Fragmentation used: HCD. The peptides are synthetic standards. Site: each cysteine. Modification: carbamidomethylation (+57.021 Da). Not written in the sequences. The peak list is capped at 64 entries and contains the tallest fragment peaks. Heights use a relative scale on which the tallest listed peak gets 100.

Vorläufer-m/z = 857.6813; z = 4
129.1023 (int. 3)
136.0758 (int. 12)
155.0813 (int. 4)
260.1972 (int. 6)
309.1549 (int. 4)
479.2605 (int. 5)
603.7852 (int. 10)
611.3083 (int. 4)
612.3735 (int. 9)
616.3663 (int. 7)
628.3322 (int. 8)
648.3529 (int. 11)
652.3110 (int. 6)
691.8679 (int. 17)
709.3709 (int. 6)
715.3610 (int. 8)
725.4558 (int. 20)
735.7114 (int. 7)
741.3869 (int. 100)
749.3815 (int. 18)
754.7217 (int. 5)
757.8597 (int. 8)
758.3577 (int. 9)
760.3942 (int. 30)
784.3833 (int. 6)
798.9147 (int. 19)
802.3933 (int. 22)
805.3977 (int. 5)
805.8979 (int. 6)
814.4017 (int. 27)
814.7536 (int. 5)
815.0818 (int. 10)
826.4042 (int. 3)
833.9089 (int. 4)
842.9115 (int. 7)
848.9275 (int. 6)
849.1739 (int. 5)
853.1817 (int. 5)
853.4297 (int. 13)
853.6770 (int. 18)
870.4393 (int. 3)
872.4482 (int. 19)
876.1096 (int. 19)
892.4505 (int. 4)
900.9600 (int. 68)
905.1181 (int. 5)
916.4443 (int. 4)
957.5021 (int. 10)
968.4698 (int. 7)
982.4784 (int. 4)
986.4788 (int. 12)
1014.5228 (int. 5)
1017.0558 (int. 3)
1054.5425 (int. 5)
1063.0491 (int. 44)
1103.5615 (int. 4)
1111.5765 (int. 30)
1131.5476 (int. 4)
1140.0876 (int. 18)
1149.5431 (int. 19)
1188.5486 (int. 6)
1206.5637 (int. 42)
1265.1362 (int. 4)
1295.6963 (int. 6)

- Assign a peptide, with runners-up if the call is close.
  {"KEELGASSPSYGPPNLGFVDSPSSGTHLGGLELK": "99%"}

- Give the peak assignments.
  260.1972 y2, 616.3663 y6, 1295.6963 y13, 648.3529 y13 2+, 691.8679 y14 2+, 749.3815 y15 2+, 798.9147 y16 2+, 872.4482 y17 2+, 900.9600 y18 2+, 957.5021 y19 2+, 1014.5228 y20 2+, 1063.0491 y21 2+, 1111.5765 y22 2+, 741.3869 y22 3+, 1140.0876 y23 2+, 760.3942 y23 3+, 814.7536 y24 3+, 1265.1362 y25 2+, 876.1096 y26 3+, 905.1181 y27 3+, 628.3322 b6, 715.3610 b7, 802.3933 b8, 986.4788 b10, 1149.5431 b11, 1206.5637 b12, 603.7852 b12 2+, 652.3110 b13 2+, 757.8597 b15 2+, 814.4017 b16 2+, 842.9115 b17 2+, 916.4443 b18 2+, 129.1023 y1-H2O, 892.4505 y18-NH3 2+, 1054.5425 y21-NH3 2+, 611.3083 b6-NH3, 784.3833 b8-H2O, 968.4698 b10-H2O, 1188.5486 b12-H2O, 805.3977 b16-H2O 2+, 833.9089 b17-H2O 2+, 853.1817 parent-H2O 4+, 853.4297 parent-NH3 4+, 155.0813 int(GP), 309.1549 int(PPN), 479.2605 int(PPNLG), 136.0758 imm(Y), 758.3577 b15 2+ 13C, 805.8979 b16-H2O 2+ 13C, 815.0818 y24 3+ 13C, 853.6770 parent-NH3 4+ 13C

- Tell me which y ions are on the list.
  y2, y6, y13, y14, y15, y16, y17, y18, y19, y20, y21, y22, y23, y24, y25, y26 and y27.

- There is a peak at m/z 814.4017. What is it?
  The ion at m/z 814.4017 is b16 2+, corresponding to the first 16 residues (KEELGASSPSYGPPNL), charge 2+.

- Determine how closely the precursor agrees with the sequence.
  Referenced to the computed m/z of 857.6809, the error is +0.5 ppm.